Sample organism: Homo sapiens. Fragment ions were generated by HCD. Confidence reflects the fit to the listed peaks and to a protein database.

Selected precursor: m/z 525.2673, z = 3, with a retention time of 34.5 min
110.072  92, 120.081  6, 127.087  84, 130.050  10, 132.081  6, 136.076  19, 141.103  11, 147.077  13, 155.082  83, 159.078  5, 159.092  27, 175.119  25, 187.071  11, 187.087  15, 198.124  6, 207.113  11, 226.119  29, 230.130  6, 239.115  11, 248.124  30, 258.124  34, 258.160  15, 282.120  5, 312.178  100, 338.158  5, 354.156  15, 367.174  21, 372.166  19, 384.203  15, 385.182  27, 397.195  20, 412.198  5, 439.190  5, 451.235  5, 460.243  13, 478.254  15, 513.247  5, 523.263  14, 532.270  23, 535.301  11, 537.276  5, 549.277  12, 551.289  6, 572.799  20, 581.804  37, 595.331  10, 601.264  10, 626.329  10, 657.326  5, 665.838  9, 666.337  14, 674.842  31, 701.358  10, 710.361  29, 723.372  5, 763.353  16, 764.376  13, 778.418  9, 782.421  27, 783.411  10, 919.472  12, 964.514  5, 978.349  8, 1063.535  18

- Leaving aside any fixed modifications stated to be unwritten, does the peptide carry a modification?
  No, none.

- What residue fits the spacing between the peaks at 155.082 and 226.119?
  The gap amounts to 71.037; the matching residue is alanine (A) at residue mass 71.037.

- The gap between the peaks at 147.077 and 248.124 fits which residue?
  The peaks are 101.047 apart, matching threonine (T) with residue mass 101.048.

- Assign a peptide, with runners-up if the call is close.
  GPAWVGSHGVLQHTQ
Confidence in the match: near certain

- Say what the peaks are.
  110.07 immonium H, 127.09 a2, 130.05 y1-NH3, 147.08 y1, 155.08 b2, 159.09 immonium W, 198.12 a3, 226.12 b3, 230.13 internal AW-CO, 239.12 internal HT, 248.12 y2, 258.12 internal AW, 282.12 internal GSH, 367.17 y3-H2O, 384.20 a4, 385.18 y3, 412.20 b4, 451.24 y8-H2O^2, 460.24 y8^2, 513.25 y4, 523.26 y10-H2O^2, 532.27 y10^2, 572.80 y11-H2O^2, 581.80 y11^2, 626.33 y5, 665.84 y12-H2O^2, 666.34 y12-NH3^2, 674.84 y12^2, 701.36 y13-H2O^2, 710.36 y13^2, 782.42 y7, 919.47 y8, 1063.54 y10

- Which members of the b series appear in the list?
  b2, b3 and b4.

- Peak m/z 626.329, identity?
  Peak at m/z 626.329, assigned y5: the last 5 residues (LQHTQ), charge 1+.

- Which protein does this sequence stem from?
  Thyroid receptor-interacting protein 6 (TRIP6, Q15654), residues 65 to 79.

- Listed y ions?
  y1, y2, y3, y4, y5, y7, y8, y10, y11, y12 and y13.